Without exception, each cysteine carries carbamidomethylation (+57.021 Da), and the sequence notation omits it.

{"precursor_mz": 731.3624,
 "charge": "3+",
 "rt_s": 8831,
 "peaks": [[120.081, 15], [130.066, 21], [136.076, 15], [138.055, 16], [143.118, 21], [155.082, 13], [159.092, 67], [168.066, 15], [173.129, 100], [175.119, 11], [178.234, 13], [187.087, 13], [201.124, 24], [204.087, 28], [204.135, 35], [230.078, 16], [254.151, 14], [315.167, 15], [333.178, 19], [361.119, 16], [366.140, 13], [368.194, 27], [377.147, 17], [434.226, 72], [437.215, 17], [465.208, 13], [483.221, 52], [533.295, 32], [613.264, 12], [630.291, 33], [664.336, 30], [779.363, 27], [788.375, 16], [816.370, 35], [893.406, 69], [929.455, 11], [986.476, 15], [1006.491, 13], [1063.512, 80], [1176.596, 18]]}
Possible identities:
  SLPGVNDFWLGINDMVTEGK, 99%
Mods: none; Molecular formula: C98H150N24O31S; Calculated mass: 2191.0620 Da; Precursor mass error: +1.6 ppm; Protein: C-type lectin domain family 3 member A (CLEC3A, O75596); Protein's organism: Homo sapiens; Precursor neutral mass: 2191.065 Da
Peak labels: 120.081 imm. F, 155.082 PG internal, 159.092 imm. W, 173.129 a2, 201.124 b2, 204.135 y2, 230.078 ND internal, 254.151 PGV internal, 315.167 y3-H2O, 333.178 y3, 361.119 NDM internal, 368.194 PGVN internal, 377.147 NDF internal, 434.226 y4, 483.221 PGVND internal, 533.295 y5, 630.291 PGVNDF internal, 664.336 y6, 779.363 y7, 893.406 y8, 1006.491 y9, 1063.512 y10, 1176.596 y11

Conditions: The sample was sourced from Homo sapiens. Sample conditions: material: annulus fibrosus; clinical group: adolescent idiopathic scoliosis (young, non-degenerated); treatment: ex vivo explant culture with heavy arginine and lysine in hypoxia (1% oxygen); time: 7 days; medium: arginine- and lysine-free alpha-MEM with 10% dialysed FBS, Arg6 and Lys4. The peptides come from proteins digested with trypsin. Run on Orbitrap Fusion Lumos, fragmented with HCD.